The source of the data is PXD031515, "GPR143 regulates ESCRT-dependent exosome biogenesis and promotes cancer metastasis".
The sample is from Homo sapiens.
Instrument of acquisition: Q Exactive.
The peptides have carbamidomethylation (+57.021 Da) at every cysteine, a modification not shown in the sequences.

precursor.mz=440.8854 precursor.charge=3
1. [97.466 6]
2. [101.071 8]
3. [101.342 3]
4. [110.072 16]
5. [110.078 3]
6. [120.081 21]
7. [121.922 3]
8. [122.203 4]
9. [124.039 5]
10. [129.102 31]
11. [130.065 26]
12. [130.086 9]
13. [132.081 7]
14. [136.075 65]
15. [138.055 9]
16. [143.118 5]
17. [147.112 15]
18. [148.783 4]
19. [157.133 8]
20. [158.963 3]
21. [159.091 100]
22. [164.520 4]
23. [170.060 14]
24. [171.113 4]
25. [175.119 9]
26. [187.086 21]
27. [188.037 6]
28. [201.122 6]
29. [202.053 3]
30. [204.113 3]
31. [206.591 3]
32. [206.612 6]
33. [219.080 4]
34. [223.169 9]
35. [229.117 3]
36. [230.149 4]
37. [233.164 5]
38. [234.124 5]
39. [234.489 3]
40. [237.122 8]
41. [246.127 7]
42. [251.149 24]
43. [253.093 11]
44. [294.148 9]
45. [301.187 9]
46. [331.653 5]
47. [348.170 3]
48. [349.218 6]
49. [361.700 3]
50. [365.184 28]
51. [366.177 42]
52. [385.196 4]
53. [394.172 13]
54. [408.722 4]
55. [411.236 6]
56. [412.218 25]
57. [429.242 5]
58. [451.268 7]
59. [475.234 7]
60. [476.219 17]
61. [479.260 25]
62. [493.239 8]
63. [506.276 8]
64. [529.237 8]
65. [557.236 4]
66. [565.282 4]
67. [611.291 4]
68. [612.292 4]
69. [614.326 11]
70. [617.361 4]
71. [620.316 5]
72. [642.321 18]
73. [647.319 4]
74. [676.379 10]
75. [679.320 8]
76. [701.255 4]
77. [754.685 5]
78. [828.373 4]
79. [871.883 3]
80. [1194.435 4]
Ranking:
1. LHDLYWQAM[Oxidation]K [very high, 99%]
Formula: C61H89N15O16S
Calculated mass: 1319.6332 Da
Precursor error: +0.9 ppm
Source protein: Myb-binding protein 1A (MYBBP1A, Q9BQG0)
Observed mass: 1319.634 Da
Order not shown by the fragments: L1-H2
Peak assignments: y_1 (147.112), y_2 (294.148), y_3 (365.184), y_4 (493.239), y_5 (679.320), b_2 (251.149), b_3 (366.177), b_4 (479.260), b_5 (642.321), y_1-H2O (129.102), y_1-NH3 (130.086), y_2-CH4SO (230.149), y_3-CH4SO (301.187), y_4-CH4SO (429.242), y_4-H2O (475.234), y_4-NH3 (476.219), y_5-NH3^2 (331.653), a_4 (451.268), a_5 (614.326), int DL-CO (201.122), int AM[Oxidation] (219.080), int DL (229.117), int HD (253.093), int HDLY (529.237), imm. Q (101.071), imm. H (110.072), imm. Y (136.075), imm. W (159.091)